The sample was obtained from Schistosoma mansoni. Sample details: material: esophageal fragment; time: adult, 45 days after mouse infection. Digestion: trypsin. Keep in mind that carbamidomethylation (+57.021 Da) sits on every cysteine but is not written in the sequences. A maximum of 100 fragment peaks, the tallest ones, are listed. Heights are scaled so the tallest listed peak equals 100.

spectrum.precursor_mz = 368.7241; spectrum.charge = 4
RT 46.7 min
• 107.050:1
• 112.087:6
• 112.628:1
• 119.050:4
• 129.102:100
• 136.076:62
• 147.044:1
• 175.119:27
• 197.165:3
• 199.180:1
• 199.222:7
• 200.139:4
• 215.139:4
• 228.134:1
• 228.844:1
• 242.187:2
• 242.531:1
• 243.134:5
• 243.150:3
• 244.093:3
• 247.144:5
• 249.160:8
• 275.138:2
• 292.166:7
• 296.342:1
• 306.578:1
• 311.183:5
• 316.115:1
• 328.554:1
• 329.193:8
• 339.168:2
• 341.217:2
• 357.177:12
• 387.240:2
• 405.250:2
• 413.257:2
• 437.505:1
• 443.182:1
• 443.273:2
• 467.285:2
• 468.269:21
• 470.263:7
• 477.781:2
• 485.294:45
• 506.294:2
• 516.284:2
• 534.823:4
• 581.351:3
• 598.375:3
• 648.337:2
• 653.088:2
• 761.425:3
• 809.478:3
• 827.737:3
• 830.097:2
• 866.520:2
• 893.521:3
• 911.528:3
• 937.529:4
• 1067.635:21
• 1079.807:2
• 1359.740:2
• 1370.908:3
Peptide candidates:
1. LYKIENLLPGRR, probability 99%
Modifications: none | Monoisotopic mass: 1470.8671 Da | Mass error: +0.1 ppm | Cleavages seen: 7 of 11 | Observed mass: 1470.867 Da
Matched peaks:
m/z 175.119: y1
m/z 485.294: y4
m/z 243.150: y4^2
m/z 598.375: y5
m/z 413.257: y7^2
m/z 477.781: y8^2
m/z 1067.635: y9
m/z 405.250: b3
m/z 761.425: b6
m/z 467.285: y4-18
m/z 468.269: y4-17
m/z 581.351: y5-17
m/z 937.529: y8-17
m/z 387.240: b3-18
m/z 249.160: a2
m/z 200.139: internal NL-28
m/z 215.139: internal IE-28
m/z 228.134: internal NL
m/z 242.187: internal KI
m/z 243.134: internal IE
m/z 244.093: internal EN
m/z 292.166: internal YK
m/z 311.183: internal PGR
m/z 339.168: internal IEN-18
m/z 341.217: internal NLL
m/z 357.177: internal IEN
m/z 470.263: internal IENL
m/z 112.087: R-17 immonium
m/z 136.076: Y immonium